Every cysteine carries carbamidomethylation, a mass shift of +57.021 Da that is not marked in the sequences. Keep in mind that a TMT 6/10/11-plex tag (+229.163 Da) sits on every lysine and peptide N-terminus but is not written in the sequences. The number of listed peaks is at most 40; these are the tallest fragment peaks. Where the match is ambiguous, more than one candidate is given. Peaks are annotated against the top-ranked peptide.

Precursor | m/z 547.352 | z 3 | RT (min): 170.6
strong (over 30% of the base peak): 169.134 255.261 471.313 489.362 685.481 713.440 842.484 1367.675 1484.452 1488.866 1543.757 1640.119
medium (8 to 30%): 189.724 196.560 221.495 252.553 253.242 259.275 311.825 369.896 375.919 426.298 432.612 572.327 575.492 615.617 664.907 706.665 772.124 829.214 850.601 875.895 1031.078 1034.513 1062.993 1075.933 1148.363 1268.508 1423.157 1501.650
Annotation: 489.362 (y2 +LK); 685.481 (y4 +PV); 471.313 (b2 +QL); 713.440 (b4 +IE); 842.484 (b5 +E)
First choice: QLIEELPVLK
Reliability: high, 98%
Other possibilities: nothing close
Modified residues: only the fixed ones
Elemental formula: C71[13C]8H136N14[15N]2O20
Calculated mass: 1639.0326 Da
Intensity explained: 31%
Backbone bonds with an ion: 5 of 9
Protein's organism: Mytilus galloprovincialis
Precursor neutral mass: 1639.034 Da

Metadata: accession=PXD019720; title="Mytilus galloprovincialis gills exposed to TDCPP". The sample was sourced from Mytilus galloprovincialis. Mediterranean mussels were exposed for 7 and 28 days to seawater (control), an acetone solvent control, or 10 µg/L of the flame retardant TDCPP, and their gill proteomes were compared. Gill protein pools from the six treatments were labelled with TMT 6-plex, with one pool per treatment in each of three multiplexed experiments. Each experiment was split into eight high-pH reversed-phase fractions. Sample details: run type: fraction series; material: gills; mixed conditions: control, solvent control (acetone) and TDCPP 10 µg/L at 7 and 28 days; extract: high pH reversed-phase peptide fraction; fraction: fraction 5. Digested with trypsin. The mass spectrometer was LTQ Orbitrap Elite.